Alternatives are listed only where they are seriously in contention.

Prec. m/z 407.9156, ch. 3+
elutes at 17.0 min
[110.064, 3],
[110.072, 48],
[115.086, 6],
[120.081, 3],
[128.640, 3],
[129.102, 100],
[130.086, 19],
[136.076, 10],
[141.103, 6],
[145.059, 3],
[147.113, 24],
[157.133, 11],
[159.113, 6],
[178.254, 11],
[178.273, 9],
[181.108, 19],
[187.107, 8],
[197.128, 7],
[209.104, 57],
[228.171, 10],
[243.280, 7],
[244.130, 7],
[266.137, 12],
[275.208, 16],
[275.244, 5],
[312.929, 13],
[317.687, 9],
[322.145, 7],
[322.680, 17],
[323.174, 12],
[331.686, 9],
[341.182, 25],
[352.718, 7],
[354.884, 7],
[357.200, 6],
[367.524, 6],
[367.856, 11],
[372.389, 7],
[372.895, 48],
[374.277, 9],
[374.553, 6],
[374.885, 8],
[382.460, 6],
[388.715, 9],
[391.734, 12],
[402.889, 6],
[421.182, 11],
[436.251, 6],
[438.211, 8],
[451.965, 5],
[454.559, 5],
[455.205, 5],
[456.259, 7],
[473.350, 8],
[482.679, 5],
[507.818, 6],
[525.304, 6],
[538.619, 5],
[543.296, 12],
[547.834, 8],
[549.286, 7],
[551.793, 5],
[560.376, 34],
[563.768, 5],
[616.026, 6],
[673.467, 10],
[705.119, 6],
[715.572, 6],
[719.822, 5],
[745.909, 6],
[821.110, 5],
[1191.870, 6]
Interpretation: HAPDKLSVVKK
Certainty: secure, 99%
Modified residues: none
Chemical formula: C55H96N16O15
Calculated mass: 1220.7241 Da
Protein's organism: Homo sapiens
Measured neutral mass: 1220.725 Da
Labelled peaks: Imm-H 110.072; y1-H2O 129.102; y1-NH3 130.086; y1 147.113; a2 181.108; b2 209.104; b5-H2O^2 266.137; y2 275.208; b6-H2O^2 322.680; b6-NH3^2 323.174; b6^2 331.686; int. PDK 341.182; y3 374.277; b4 421.182; y4 473.350; b5 549.286; y5 560.376; y6 673.467

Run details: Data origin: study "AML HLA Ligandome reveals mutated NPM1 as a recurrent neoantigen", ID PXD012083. The sample analysed here came from Homo sapiens. Recorded for this sample: clinical group: acute myeloid leukemia; extract: HLA-bound peptides (immunoprecipitation). Digestion: none; peptides measured without protease treatment. The fragments were produced by HCD.